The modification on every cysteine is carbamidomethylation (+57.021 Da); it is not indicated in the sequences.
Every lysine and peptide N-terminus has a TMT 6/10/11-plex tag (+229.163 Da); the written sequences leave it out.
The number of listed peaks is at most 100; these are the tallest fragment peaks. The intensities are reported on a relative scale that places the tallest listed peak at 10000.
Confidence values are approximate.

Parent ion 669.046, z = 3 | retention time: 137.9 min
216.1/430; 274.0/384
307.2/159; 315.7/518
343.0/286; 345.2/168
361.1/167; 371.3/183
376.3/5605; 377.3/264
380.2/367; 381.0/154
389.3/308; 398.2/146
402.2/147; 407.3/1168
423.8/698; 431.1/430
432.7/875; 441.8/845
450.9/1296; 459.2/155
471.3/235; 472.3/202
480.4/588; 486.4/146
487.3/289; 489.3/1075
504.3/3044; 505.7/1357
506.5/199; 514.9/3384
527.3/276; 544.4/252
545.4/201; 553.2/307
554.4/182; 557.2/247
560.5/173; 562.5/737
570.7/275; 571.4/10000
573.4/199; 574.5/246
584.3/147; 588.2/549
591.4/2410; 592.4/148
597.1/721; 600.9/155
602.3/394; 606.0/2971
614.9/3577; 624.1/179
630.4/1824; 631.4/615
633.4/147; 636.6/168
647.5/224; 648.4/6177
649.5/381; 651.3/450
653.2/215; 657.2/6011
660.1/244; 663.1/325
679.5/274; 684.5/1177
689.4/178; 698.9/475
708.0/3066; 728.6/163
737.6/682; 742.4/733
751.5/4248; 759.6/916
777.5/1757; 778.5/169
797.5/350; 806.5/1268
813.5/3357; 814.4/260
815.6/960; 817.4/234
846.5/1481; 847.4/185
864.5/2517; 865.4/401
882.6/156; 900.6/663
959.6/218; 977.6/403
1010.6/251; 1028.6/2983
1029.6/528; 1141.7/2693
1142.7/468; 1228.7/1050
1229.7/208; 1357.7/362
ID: LEVLESQLSEGSQK
Confidence: 99%
Other contenders: nothing close
Mods: only the fixed ones
Protein: Meiotic nuclear division protein 1 homolog (MND1, Q9BWT6)
Position in protein: 86-99
Protein's organism: Homo sapiens
Matched peaks: 376.3 y1, 377.3 y1 M+1, 389.3 y5++, 407.3 b5++, 432.7 y6++, 450.9 b6++, 480.4 y7-H2O++, 487.3 y2-NH3, 489.3 y7++, 504.3 y2, 505.7 b7-H2O++, 514.9 b7++, 562.5 b8-H2O++, 571.4 b3 or b8++, 591.4 y3, 592.4 y3 M+1, 606.0 b9-H2O++, 614.9 b9++, 630.4 y4-H2O, 648.4 y4, 649.5 y4 M+1, 679.5 b10++, 684.5 b4, 708.0 b11++, 742.4 b12-H2O++, 751.5 b12++, 777.5 y5, 778.5 y5 M+1, 806.5 b13-H2O++, 813.5 b5, 814.4 b5 M+1, 815.6 b13++, 846.5 y6-H2O, 847.4 y6-H2O M+1, 864.5 y6, 865.4 y6 M+1, 900.6 b6, 959.6 y7-H2O, 977.6 y7, 1010.6 b7-H2O, 1028.6 b7, 1029.6 b7 M+1, 1141.7 b8, 1142.7 b8 M+1, 1228.7 b9, 1229.7 b9 M+1, 1357.7 b10

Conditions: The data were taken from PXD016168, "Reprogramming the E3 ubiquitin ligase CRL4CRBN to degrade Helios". This sample is of Homo sapiens origin. Sample conditions: run type: fraction series; strain: Jurkat; material: cells; health: T-cell acute lymphoblastic leukemia cell line; time: 4 hours; tmt channels: vehicle (DMSO) x3, ALV1 1 µM, ALV2 1 µM; fraction: 10. Digested with trypsin. Instrument used: Orbitrap Fusion Lumos. Fragmentation used: CID. The fragment scans are low resolution (about ±0.5 m/z).